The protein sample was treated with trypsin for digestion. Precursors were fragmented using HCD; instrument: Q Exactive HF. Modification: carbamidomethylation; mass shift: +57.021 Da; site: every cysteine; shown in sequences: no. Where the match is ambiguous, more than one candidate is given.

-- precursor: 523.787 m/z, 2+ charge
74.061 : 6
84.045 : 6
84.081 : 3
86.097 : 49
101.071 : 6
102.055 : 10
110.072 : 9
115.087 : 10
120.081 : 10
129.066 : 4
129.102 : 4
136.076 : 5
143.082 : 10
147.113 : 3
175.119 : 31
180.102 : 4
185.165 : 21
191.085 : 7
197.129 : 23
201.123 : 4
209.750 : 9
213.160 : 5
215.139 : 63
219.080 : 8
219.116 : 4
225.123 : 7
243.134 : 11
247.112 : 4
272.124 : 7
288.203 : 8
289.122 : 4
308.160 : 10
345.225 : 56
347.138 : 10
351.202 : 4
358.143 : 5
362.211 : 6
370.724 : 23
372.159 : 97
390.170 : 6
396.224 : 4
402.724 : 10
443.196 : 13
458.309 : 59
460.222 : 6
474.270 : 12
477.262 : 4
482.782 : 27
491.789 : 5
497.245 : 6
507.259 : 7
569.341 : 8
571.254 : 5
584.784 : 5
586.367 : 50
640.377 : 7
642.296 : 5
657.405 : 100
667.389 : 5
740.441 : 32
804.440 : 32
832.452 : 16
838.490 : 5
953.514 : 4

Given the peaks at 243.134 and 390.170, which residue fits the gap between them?
The separation is 147.036, consistent with methionine (M) with oxidation at residue mass 147.035.

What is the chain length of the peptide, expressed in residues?
9 amino acid residues.

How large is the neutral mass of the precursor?
M = (m/z − 1.00728) × 2 = 1045.559 Da.

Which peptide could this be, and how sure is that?
EIM(+15.99)AQLGIR
Match probability: 0.99
Lower-ranked matches: none

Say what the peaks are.
immonium E-H2O 84.045 | immonium L/I 86.097 | immonium Q 101.071 | a(1) 102.055 | y(1) 175.119 | int(M(+15.99)A-CO) 191.085 | a(2) 215.139 | int(M(+15.99)A) 219.080 | b(2)-H2O 225.123 | b(2) 243.134 | y(2) 288.203 | y(3) 345.225 | int(M(+15.99)AQ) 347.138 | y(7)-CH4SO++ 370.724 | b(3)-H2O 372.159 | b(3) 390.170 | y(7)++ 402.724 | b(4)-H2O 443.196 | y(4) 458.309 | int(IM(+15.99)AQ) 460.222 | parent-CH4SO++ 491.789 | y(5)-NH3 569.341 | b(5)-H2O 571.254 | y(5) 586.367 | y(6)-NH3 640.377 | y(6) 657.405 | y(7)-CH4SO 740.441 | y(7) 804.440